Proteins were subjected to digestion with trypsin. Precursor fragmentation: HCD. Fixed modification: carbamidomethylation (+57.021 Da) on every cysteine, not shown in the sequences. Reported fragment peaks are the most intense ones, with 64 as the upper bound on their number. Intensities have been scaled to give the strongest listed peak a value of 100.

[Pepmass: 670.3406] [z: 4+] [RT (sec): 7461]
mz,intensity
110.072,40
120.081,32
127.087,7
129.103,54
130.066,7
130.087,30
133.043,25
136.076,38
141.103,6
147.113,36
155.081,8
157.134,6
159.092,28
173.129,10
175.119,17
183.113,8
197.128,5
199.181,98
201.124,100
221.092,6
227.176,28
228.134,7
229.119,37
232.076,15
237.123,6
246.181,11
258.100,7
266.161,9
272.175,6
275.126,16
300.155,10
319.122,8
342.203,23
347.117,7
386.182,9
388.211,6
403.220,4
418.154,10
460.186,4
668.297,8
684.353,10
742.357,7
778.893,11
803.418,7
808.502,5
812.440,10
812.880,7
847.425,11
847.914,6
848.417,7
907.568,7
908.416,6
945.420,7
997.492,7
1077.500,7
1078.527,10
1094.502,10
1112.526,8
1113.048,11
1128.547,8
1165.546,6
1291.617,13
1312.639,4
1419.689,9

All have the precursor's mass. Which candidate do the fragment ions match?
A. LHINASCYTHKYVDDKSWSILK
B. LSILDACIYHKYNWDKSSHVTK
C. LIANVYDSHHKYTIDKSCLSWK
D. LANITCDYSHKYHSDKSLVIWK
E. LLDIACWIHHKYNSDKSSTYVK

E: LLDIACWIHHKYNSDKSSTYVK.

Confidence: very strong, 99%
Labelled peaks:
110.072  immonium H
129.103  y1-H2O
130.087  y1-NH3
133.043  immonium C(cam)
136.076  immonium Y
147.113  y1
159.092  immonium W
199.181  a2
201.124  int(LD-CO)
227.176  b2
229.119  int(LD)
232.076  int(AC)
246.181  y2
266.161  int(HK)
275.126  int(HH)
300.155  int(DIA)
319.122  int(CW-CO)
342.203  b3
347.117  int(CW)
388.211  int(IHH)
403.220  int(HHK)
418.154  int(ACW)
460.186  int(DIAC)
684.353  y6
778.893  y13^2
812.440  y7
847.425  y14^2
997.492  y9-NH3
1112.526  y18^2
1128.547  y10
1291.617  y11
1419.689  y12